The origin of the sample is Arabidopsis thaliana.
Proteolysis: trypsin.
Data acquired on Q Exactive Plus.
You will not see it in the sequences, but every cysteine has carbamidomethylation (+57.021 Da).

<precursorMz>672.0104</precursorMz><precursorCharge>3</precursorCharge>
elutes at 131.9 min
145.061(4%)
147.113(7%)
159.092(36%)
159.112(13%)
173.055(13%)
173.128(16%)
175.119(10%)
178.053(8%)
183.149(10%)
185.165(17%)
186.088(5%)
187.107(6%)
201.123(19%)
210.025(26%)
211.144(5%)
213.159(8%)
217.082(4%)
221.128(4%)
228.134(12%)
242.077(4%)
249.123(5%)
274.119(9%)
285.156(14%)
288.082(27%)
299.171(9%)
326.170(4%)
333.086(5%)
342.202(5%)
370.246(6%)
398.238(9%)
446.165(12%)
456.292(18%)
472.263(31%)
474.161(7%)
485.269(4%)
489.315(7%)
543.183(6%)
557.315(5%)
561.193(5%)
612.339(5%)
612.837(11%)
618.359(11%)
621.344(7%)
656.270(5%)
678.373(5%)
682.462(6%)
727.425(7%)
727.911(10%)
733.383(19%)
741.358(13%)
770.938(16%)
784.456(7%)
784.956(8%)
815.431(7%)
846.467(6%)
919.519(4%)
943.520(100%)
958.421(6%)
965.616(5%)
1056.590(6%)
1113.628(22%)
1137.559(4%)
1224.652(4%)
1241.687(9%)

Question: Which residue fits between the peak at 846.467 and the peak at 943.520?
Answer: Gap 97.053: proline (P), residue mass 97.053.

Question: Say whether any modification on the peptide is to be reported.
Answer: The answer is yes: deamidation on N1.

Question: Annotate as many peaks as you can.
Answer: 145.06 (a2) | 147.11 (y1) | 159.09 (W immonium) | 159.11 (int VS-CO) | 173.06 (b2) | 173.13 (int SI-CO) | 183.15 (int LP-CO) | 185.17 (int IV-CO) | 186.09 (int QG) | 187.11 (int VS) | 201.12 (int SI) | 211.14 (int LP) | 213.16 (int IV) | 228.13 (int VQ) | 274.12 (int WS) | 285.16 (int VQG) | 288.08 (b3) | 299.17 (int QGL) | 326.17 (int PID) | 398.24 (int IVQG) | 446.17 (a4) | 472.26 (y8²⁺) | 474.16 (b4) | 489.32 (y4) | 543.18 (b5-H2O) | 557.32 (y10²⁺) | 561.19 (b5) | 612.34 (y11-H2O²⁺) | 612.84 (y11-NH3²⁺) | 618.36 (y5) | 621.34 (y11²⁺) | 656.27 (b6-H2O) | 727.43 (y13²⁺) | 733.38 (y6) | 770.94 (y14²⁺) | 846.47 (y7) | 943.52 (y8) | 958.42 (b9) | 1113.63 (y10) | 1224.65 (y11-NH3) | 1241.69 (y11)

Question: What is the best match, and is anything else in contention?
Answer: N(+0.98)GDWSIVQGLPIDEVSRK
Certainty: confident

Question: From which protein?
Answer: Malate dehydrogenase 1, cytoplasmic (MDH1, P93819), residues 294 to 311; it is shared, with other genes numbering 1.

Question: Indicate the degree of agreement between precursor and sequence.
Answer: We calculate m/z 672.0128, so the error is -3.6 ppm.

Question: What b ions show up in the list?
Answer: b2, b3, b4, b5 and b9.

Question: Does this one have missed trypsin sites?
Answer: Total missed: 1 (after R17).